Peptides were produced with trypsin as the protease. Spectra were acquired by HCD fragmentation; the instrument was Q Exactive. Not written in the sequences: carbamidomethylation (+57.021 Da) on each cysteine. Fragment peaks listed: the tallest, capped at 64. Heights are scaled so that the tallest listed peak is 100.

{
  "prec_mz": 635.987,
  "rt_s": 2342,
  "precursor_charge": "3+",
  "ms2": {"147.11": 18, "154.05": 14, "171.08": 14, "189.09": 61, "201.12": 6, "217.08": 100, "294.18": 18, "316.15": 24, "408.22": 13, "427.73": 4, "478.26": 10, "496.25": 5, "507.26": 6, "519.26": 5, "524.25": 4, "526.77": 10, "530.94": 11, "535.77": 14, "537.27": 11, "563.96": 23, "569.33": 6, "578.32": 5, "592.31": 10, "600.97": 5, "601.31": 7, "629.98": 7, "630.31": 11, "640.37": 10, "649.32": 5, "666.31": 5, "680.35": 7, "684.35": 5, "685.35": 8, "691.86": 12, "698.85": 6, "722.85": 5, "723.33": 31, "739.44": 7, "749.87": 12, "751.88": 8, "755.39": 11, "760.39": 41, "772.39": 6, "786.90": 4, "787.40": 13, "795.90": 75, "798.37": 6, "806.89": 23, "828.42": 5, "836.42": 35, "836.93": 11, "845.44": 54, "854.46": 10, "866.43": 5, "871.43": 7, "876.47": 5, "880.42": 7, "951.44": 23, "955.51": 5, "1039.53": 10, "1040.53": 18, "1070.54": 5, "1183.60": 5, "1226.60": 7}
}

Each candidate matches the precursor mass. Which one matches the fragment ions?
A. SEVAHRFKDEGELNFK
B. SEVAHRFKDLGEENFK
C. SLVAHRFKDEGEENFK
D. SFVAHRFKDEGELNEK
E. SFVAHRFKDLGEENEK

Option B. Per candidate, the matched b and y ions number 21 for A, 26 for B, 12 for C, 5 for D and 5 for E.

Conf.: 99%
Fragment ions: b2 217.08; y13 2+ 795.90; a2 189.09; y14 2+ 845.44; y12 2+ 760.39; y7 836.42; y6 723.33; b3 316.15; y8 951.44; y14 3+ 563.96; b14 2+ 806.89; y1 147.11; y2 294.18; b9 2+ 535.77; y13-NH3 2+ 787.40; y3 408.22; b13 2+ 749.87; y11 2+ 691.86; precursor-NH3 3+ 630.31; y13 3+ 530.94; y4 537.27; y14-NH3 2+ 836.93; b8 2+ 478.26; b9-H2O 2+ 526.77; b10 2+ 592.31; y12-NH3 2+ 751.88; b12 2+ 685.35; b6 680.35; b15 2+ 880.42; b15-H2O 2+ 871.43; precursor-H2O 3+ 629.98; y10 1226.60; b14-NH3 2+ 798.37; int. HRFK 569.33; b9 1070.54; y5 666.31; a5 496.25; y4-H2O 519.26; b8 955.51; b5 524.25; y13-H2O 2+ 786.90